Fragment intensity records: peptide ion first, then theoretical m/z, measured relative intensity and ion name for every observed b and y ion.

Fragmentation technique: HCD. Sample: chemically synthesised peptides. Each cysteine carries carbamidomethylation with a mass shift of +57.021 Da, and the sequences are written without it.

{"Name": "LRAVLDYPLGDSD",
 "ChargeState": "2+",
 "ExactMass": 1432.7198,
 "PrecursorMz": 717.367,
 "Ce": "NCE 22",
 "masses": [1213.6576,1164.5419,1098.6306,1041.6091,994.4364,928.5251,881.3523,831.4723,766.3254,668.4090,650.8484,607.3324,603.2620,553.3820,549.8190,521.3082,506.2093,464.7662,440.2980,416.2398,393.1252,341.2296,336.1038,270.1924,221.0768,134.0448],
 "heights": [18,1,13,48,7,4,6,98,17,30,45,30,100,18,5,6,4,15,17,4,22,1,9,4,35,2],
 "assignment": ["b11","y11","b10","b9","y9","b8","y8","b7","y7","b6","b12(2+)","b11(2+)","y6","b5","b10(2+)","b9(2+)","y5","b8(2+)","b4","b7(2+)","y4","b3","y3","b2","y2","y1"]}

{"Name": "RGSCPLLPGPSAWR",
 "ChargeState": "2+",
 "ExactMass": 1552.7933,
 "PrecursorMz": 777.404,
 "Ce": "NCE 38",
 "masses": [1397.6995,1379.6888,1340.6780,1253.6460,1193.6095,1122.5724,1093.6152,996.5625,938.4877,883.4785,784.4134,770.3944,690.3481,673.3416,671.3293,616.3202,558.2453,519.2674,461.1925,441.2367,432.2354,392.7104,361.1983,301.1619,214.1299,175.1190],
 "heights": [28,12,9,5,17,7,42,6,28,18,89,100,2,11,32,11,4,3,19,2,6,4,9,9,3,93],
 "assignment": ["y13","b13","y12","y11","b12","b11","y10","y9","b9","y8","b7","y7","b13(2+)","y6","b6","y5","b5","y4","b4","b8(2+)","y3","b7(2+)","y2","b3","b2","y1"]}

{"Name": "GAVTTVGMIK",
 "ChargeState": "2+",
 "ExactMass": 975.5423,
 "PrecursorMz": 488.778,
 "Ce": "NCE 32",
 "masses": [848.4910,749.4226,648.3749,547.3272,448.2588,391.2374,329.1819,260.1969,228.1343,147.1128,129.0659],
 "heights": [17,100,52,24,28,4,8,12,15,11,11],
 "assignment": ["y8","y7","y6","y5","y4","y3","b4","y2","b3","y1","b2"]}